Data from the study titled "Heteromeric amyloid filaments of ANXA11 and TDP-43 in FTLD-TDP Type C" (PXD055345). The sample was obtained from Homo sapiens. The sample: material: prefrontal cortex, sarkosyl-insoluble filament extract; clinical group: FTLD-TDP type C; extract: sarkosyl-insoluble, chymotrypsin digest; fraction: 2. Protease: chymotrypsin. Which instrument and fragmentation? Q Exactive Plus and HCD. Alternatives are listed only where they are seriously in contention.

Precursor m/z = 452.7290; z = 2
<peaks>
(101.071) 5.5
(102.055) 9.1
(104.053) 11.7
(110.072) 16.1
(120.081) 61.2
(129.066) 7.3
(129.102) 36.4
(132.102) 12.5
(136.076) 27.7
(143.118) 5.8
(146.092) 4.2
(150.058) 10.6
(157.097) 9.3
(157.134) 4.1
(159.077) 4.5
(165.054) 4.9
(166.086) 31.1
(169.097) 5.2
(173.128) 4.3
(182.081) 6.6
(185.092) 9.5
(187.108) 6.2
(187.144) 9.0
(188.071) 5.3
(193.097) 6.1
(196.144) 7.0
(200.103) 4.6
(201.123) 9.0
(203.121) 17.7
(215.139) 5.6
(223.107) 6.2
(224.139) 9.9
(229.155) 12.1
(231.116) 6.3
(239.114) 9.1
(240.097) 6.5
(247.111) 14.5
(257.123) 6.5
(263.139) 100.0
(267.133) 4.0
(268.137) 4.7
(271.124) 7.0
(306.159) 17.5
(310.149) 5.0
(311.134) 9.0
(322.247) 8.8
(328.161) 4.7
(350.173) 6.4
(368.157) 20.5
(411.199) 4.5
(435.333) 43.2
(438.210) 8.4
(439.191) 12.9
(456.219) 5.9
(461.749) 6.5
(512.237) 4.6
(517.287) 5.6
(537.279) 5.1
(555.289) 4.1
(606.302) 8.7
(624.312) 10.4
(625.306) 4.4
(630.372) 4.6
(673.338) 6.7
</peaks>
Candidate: QQAGAVSPF - 99%
Mods: none
Chemical formula: C40H61N11O13
Error: -1.7 ppm
Matched intensity: 47%
Cleavages seen: 6 of 8
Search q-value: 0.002
Observed mass: 903.443 Da
Peak annotations: [(263.139, "y2"), (120.081, "imm F"), (166.086, "y1"), (368.157, "b4-NH3"), (439.191, "b5-NH3"), (624.312, "b7-H2O"), (185.092, "int SP"), (157.097, "int SP-CO"), (239.114, "b2-H2O"), (311.134, "b3-NH3"), (438.210, "b5-H2O"), (129.066, "int AG"), (240.097, "b2-NH3"), (257.123, "b2"), (350.173, "y3"), (187.108, "int VS"), (456.219, "b5"), (101.071, "a1"), (169.097, "int VS-H2O"), (537.279, "b6-H2O"), (310.149, "b3-H2O"), (328.161, "b3"), (200.103, "int QA"), (555.289, "b6")]